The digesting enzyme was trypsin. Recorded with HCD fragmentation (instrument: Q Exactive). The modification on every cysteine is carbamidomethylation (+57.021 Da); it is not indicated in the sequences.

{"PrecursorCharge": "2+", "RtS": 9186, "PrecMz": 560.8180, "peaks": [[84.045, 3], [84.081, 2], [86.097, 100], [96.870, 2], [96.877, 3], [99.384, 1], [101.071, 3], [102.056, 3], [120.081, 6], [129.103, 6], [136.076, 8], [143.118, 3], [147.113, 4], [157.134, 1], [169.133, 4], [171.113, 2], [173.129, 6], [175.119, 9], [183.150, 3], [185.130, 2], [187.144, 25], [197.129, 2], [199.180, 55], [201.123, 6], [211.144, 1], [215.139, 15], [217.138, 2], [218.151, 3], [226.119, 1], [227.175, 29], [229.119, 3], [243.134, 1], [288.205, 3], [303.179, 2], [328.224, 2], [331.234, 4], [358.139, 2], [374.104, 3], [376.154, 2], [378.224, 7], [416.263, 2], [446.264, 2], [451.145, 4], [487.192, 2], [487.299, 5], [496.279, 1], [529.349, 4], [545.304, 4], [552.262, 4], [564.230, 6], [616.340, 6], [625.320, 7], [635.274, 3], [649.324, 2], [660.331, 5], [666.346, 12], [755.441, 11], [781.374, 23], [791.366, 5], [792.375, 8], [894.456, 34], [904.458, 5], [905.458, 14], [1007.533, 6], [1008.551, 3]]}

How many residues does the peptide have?
The peptide has 10 residues.

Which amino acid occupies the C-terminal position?
K (lysine).

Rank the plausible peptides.
ILIDGYDIAK
Conf.: 0.99

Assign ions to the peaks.
86.097 immonium L/I; 199.180 a2; 894.456 y8; 227.175 b2; 781.374 y7; 666.346 y6; 136.076 immonium Y; 1007.533 y9; 201.123 y2-NH3; 129.103 y1-H2O; 147.113 y1; 451.145 internal DGYD; 331.234 y3; 218.151 y2; 229.119 internal ID; 446.264 y4; 84.081 immonium K-NH3; 649.324 y6-NH3; 185.130 internal IA; 157.134 internal IA-CO
Apparently also in the isolation window: TLLMDLEQR/2 at m/z 559.80, with 175.119 y1; 215.139 b2; 303.179 y2; 328.224 b3; 545.304 y4; 660.331 y5; 791.366 y6; 904.458 y7